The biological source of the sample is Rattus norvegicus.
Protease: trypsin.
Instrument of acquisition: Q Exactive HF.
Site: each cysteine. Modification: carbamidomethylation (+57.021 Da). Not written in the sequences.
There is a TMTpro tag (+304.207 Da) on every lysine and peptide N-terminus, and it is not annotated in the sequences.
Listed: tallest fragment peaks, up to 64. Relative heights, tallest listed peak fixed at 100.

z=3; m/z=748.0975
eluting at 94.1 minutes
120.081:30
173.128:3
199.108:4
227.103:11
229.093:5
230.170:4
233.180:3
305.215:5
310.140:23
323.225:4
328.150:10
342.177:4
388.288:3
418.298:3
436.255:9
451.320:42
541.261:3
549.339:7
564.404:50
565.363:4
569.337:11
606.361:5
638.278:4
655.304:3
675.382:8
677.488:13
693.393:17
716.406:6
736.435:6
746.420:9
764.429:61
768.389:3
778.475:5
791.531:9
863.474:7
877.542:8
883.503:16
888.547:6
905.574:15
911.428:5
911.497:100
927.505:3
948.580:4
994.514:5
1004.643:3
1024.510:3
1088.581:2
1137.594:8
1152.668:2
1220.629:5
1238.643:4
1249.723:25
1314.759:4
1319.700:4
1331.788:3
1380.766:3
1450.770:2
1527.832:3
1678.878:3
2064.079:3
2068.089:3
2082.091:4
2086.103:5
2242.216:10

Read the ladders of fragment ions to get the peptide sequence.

The precursor m/z of 748.0975 at charge 3+ translates to a neutral mass of 2241.271 Da.

y series (read from the C-terminus; start 19.018, water plus a proton):
y1 451.320: +432.302 = K(+304.21)
y2 564.404: +113.084 = L/I
y3 677.488: +113.084 = L/I
y4 791.531: +114.043 = N
y5 905.574: +114.043 = N
y6 1004.643: +99.069 = V
y 1331.788: +327.145 = residues not identified by this step
Spacing between the final y ion and MH+: 910.49 = residues not identified by this step

Reading the b ions from the N-terminus, with a proton (1.007) as the start:
b1 436.255: +435.248 = M with the terminal +304.21
b2 549.339: +113.084 = L/I
b3 606.361: +57.022 = G
b4 693.393: +87.032 = S
b5 764.429: +71.036 = A
b6 911.497: +147.068 = F
b8 1137.594: +226.097 = possibly E + P (order not shown)
b9 1238.643: +101.049 = T
b 1678.878: +440.235 = residues not identified by this step
MH+ - H2O - last b ion: 545.39 = possibly K(+304.21) + L/I (order not shown)

What the steps support is MLGSAF<226.097>TVNNLLK; they leave the rest open. L stands for leucine or isoleucine, which have the same mass.

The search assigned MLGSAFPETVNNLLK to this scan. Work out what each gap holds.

226.097 Da is PE, whose residues add up to 226.095.
Peptide mass: 2241.269 Da (calculated).

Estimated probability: 99%
Marked peaks: y1 (451.320), y2 (564.404), y3 (677.488), y4 (791.531), y5 (905.574), y6 (1004.643), y9 (1331.788), b1 (436.255), b2 (549.339), b3 (606.361), b4 (693.393), b5 (764.429), b6 (911.497), b8 (1137.594), b9 (1238.643), b13 (1678.878), y5-NH3 (888.547), y9-NH3 (1314.759), b4-H2O (675.382), b5-H2O (746.420), b9-H2O (1220.629), b10-H2O (1319.700), a5 (736.435), a6 (883.503), internal PE-CO (199.108), internal PE (227.103), internal NN (229.093), internal PET-H2O (310.140), internal PET (328.150), internal NNL (342.177), internal PETVN (541.261), internal PETVNN (655.304), Imm-F (120.081), cleaved tag (305.215)